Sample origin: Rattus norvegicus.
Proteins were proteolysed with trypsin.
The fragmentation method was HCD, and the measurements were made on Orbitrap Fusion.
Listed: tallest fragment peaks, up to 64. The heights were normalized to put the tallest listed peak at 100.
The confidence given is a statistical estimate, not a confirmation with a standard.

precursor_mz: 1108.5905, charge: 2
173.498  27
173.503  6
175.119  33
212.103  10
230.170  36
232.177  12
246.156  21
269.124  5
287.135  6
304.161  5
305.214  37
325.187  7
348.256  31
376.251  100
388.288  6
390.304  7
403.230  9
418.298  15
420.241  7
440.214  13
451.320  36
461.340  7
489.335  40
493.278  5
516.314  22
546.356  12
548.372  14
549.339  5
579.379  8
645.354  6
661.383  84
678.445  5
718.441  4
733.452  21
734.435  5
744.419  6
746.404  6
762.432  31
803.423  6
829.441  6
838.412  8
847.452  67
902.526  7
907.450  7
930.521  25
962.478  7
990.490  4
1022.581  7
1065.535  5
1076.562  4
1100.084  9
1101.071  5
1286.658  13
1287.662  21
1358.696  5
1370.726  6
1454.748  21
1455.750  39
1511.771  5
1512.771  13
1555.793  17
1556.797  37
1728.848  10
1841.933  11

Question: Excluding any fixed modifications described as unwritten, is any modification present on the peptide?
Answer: Yes, the peptide bears a TMTpro tag on the N-terminus.

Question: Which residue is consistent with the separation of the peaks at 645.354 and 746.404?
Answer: Gap of 101.050 observed, consistent with residue mass 101.048 for threonine (T).

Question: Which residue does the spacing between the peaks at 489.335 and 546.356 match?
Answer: The spacing of 57.021 matches glycine (G), whose residue mass is 57.021.

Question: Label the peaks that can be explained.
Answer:
175.119  y1+
304.161  y2+
403.230  y3+
516.314  y4+
645.354  y5+
746.404  y6+
847.452  y7+
962.478  y8+
1286.658  y11+
1454.748  y13+
1555.793  y14+
376.251  b1+
489.335  b2+
546.356  b3+
661.383  b4+
762.432  b5+
930.521  b7+
287.135  y2-NH3+
829.441  y7-H2O+
744.419  b5-H2O+
348.256  a1+
461.340  a2+
734.435  a5+
902.526  a7+
1100.084  parent-NH3++
212.103  int. PN
325.187  int. PNI
440.214  int. PNID
493.278  int. PAPNI
305.214  cleaved tag

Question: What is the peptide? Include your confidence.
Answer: [TMTpro]-ALGDTPAPNIDTTELVER
Confidence: confident, 99%

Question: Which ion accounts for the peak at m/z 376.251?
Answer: m/z 376.251 is identified as b1+, representing the first residue (A), charge 1+.

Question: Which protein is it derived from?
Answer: Aminopeptidase N (Anpep, P15684), residues 141 to 158; number of other genes with the same peptide: 1.

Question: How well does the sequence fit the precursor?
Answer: The deviation from the calculated m/z of 1108.5901 is +0.3 ppm.

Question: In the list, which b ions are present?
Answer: b1, b2, b3, b4, b5 and b7.